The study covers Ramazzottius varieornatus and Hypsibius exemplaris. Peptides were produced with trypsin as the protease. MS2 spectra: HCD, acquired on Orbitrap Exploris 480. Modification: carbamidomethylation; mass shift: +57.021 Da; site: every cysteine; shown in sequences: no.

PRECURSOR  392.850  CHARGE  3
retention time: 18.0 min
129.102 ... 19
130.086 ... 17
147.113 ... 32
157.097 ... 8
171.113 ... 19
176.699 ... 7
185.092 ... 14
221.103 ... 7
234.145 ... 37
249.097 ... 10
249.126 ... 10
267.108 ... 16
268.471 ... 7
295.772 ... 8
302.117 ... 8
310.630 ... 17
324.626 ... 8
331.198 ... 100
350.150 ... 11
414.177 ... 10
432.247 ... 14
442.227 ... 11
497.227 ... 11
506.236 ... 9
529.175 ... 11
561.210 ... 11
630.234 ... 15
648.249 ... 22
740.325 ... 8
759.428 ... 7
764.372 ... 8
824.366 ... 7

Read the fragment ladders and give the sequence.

The neutral mass of the precursor (m/z 392.850, 3+) is 1175.528 Da.

y-ion series, C-terminus onward, starting at 19.018 (water plus a proton):
y1 147.113: +128.095 = K
y2 234.145: +87.032 = S
y3 331.198: +97.053 = P
y4 432.247: +101.049 = T
The last y ion falls 744.29 short of MH+, which corresponds to a gap of unknown composition

The b series goes from the N-terminus, and its starting value is a proton (1.007):
b ion 414.177: +413.170 = a gap of unknown composition
b ion 561.210: +147.033 = M(+15.99)
b ion 648.249: +87.039 = S

The complement of y 432.247 lies 97.05 from b 648.249: P

So far the sequence reads [413.170]M[Oxidation]SPTPSK, with masses in place of the unread parts.

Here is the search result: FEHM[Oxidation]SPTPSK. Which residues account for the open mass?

FEH weighs 413.170, for the gap of 413.170.
The peptide's calculated mass is 1175.528 Da.

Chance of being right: 0.99
Fragment matches:
- y_3, 331.20
- y_2, 234.15
- y_1, 147.11
- b_5, 648.25
- y_1-H2O, 129.10
- y_1-NH3, 130.09
- int. EH, 267.11
- b_5-H2O, 630.23
- y_4, 432.25
- int. SP, 185.09
- b_4, 561.21
- int. EH-H2O, 249.10
- a_2, 249.13
- b_3, 414.18
- y_9-H2O^2, 506.24
- y_3-H2O^2, 157.10
- b_5^2, 324.63